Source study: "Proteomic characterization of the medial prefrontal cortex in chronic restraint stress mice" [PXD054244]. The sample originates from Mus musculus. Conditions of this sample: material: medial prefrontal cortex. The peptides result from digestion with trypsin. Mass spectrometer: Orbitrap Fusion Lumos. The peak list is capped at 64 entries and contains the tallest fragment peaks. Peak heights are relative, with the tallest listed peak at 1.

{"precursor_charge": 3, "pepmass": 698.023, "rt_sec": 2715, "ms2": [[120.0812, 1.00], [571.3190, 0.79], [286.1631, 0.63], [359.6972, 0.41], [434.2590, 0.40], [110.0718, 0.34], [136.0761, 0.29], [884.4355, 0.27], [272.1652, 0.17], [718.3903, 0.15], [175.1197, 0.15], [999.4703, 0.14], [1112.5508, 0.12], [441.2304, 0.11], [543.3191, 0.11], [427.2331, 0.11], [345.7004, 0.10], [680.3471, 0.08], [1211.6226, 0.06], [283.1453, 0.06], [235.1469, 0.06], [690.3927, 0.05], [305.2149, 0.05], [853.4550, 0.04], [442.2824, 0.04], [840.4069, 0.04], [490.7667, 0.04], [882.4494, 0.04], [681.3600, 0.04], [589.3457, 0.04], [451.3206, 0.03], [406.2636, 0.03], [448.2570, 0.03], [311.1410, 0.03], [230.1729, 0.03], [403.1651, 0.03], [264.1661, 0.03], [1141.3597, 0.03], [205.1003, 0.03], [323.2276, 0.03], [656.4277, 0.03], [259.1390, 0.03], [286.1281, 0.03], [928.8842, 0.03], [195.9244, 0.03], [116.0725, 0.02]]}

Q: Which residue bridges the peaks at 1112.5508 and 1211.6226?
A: The two peaks differ by 99.0718; this matches valine (V), residue mass 99.0684.

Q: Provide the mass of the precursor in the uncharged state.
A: 2091.047 Da, which is the difference m/z − 1.00728 multiplied by 3.

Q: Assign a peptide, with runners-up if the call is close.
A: (+304.21)-EHFYVIDGFTMTATR 99%

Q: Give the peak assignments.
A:
Imm-H: 110.07
Imm-F: 120.08
Imm-Y: 136.08
y1: 175.12
internal-GF: 205.10
y2-NH3: 259.14
internal-FY-CO: 283.15
b2(2+): 286.16
whole tag: 305.21
internal-FY: 311.14
b3(2+): 359.70
a1: 406.26
b1: 434.26
b4(2+): 441.23
y4: 448.26
b5(2+): 490.77
a2: 543.32
b2: 571.32
y6: 680.35
a3: 690.39
b3: 718.39
y8: 884.44
y9: 999.47
y10: 1112.55
y11: 1211.62

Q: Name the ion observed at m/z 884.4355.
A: The peak at m/z 884.4355 belongs to y8, i.e. the last 8 residues (GFTMTATR), charge 1+.

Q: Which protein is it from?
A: WD repeat and FYVE domain-containing protein 3 (Wdfy3, Q6VNB8), residues 2542 to 2556.

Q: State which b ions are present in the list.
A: b1, b2, b3, b4 and b5.